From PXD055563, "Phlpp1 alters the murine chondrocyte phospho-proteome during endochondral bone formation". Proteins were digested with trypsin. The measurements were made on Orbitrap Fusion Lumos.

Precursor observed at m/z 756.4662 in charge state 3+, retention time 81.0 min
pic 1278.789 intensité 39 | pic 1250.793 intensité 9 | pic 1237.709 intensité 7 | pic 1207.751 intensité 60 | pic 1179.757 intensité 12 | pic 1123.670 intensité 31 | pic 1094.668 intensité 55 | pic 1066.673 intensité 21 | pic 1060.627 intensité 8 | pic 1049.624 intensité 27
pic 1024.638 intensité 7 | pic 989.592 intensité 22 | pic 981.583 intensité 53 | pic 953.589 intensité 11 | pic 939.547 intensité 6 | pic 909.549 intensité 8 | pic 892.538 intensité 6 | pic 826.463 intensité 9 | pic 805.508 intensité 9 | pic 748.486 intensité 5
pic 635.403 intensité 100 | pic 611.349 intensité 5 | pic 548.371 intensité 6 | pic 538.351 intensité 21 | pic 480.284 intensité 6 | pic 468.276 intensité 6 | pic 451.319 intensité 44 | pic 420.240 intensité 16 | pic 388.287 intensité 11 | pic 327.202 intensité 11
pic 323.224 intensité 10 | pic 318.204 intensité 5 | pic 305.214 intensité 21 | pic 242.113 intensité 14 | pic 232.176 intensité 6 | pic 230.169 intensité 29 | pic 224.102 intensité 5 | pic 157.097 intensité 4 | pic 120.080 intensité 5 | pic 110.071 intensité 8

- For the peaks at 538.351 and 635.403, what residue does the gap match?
  The gap amounts to 97.052; the matching residue is proline (P) at residue mass 97.053.

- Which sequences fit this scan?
  (tmtpro)-DK(tmtpro)ELLAPSGLPSK(tmtpro) - 99%

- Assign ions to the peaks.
  451.319 y1
538.351 y2
635.403 y3
318.204 y3++
748.486 y4
805.508 y5
892.538 y6
989.592 y7
1060.627 y8
420.240 b1
981.583 b3
1094.668 b4
1207.751 b5
1278.789 b6
953.589 a3
1066.673 a4
1179.757 a5
1250.793 a6
224.102 internal PSG-H2O
242.113 internal PSG
305.214 whole tag

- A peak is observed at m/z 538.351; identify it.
  m/z 538.351 corresponds to y2, i.e. the last 2 residues (SK), charge 1+.

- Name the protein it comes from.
  Kinesin-like protein KIF21A (Kif21a, Q9QXL2), residues 1210 to 1222.

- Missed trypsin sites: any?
  Yes: after K2 (1 in all).

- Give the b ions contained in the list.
  b1, b3, b4, b5 and b6.